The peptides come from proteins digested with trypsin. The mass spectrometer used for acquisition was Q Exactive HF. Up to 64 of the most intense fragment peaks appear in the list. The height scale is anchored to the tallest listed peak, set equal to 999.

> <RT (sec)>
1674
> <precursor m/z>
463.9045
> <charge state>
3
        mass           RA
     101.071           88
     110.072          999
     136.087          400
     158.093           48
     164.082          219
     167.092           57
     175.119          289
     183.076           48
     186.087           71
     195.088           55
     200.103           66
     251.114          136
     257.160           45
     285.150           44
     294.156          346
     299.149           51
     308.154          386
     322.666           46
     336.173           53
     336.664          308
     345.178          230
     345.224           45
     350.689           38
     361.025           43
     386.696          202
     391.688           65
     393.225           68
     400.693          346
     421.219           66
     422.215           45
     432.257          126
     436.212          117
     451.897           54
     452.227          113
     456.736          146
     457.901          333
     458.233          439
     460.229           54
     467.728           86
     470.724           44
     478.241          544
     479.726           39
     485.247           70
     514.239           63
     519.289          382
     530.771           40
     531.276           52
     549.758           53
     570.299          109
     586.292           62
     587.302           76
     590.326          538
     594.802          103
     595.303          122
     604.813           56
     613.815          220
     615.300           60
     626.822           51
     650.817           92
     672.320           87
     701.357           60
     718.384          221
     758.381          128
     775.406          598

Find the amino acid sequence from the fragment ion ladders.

A precursor at m/z 463.9045 with charge 3+ means a neutral mass of 1388.692 Da.

Stepping through the y ions from the C-terminus, beginning from water plus a proton (19.018):
y1 175.119: +156.101 = R
y3 345.224: +170.105 = a gap consistent with A + V, or G + L/I
y4 432.257: +87.033 = S
y5 519.289: +87.032 = S
y6 590.326: +71.037 = A
y7 718.384: +128.058 = Q
y8 775.406: +57.022 = G
Intact peptide (MH+) less the final y ion: 614.29 = an open gap

b series, reading in from the N-terminus, initial value a proton (1.007):
b1 164.082: +163.075 = maybe Y
b2 251.114: +87.032 = S
b4 421.219: +170.105 = a gap consistent with A + V, or G + L/I
b5 478.241: +57.022 = G
b6 615.300: +137.059 = H
b7 672.320: +57.020 = G

Result: <gap 163.075>S<gap 170.105>GHGQASS<gap 170.105>R, incomplete where a mass is shown.

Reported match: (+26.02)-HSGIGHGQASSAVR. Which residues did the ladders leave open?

(+26.02)-H weighs 163.075, for the gap of 163.075.
GI weighs 170.106, for the gap of 170.105.
AV weighs 170.106, for the gap of 170.105.
The peptide's calculated mass is 1388.691 Da.

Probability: 85%
Fragment annotation: 101.071 = Q immonium, 110.072 = H immonium, 136.087 = a_1, 158.093 = y_1-NH3, 164.082 = b_1, 167.092 = GH-CO internal, 175.119 = y_1, 186.087 = GQ internal, 195.088 = GH internal, 200.103 = QA internal, 251.114 = b_2, 257.160 = y_2-NH3, 299.149 = b_6-H2O^2+, 308.154 = b_6^2+, 336.664 = b_7^2+, 345.178 = SSAV internal, 345.224 = y_3, 350.689 = y_7-H2O^2+, 391.688 = b_8-H2O^2+, 393.225 = a_4, 400.693 = b_8^2+, 421.219 = b_4, 432.257 = y_4, 436.212 = b_9^2+, 456.736 = y_9^2+, 457.901 = p-H2O^3+, 458.233 = p-NH3^3+, 460.229 = b_5-H2O, 470.724 = b_10-H2O^2+, 478.241 = b_5, 479.726 = b_10^2+, 485.247 = y_10^2+, 514.239 = b_11-H2O^2+, 519.289 = y_5, 549.758 = b_12-H2O^2+, 570.299 = y_12^2+, 587.302 = a_6, 590.326 = y_6, 604.813 = y_13-H2O^2+, 613.815 = y_13^2+, 615.300 = b_6, 672.320 = b_7, 701.357 = y_7-NH3, 718.384 = y_7, 758.381 = y_8-NH3, 775.406 = y_8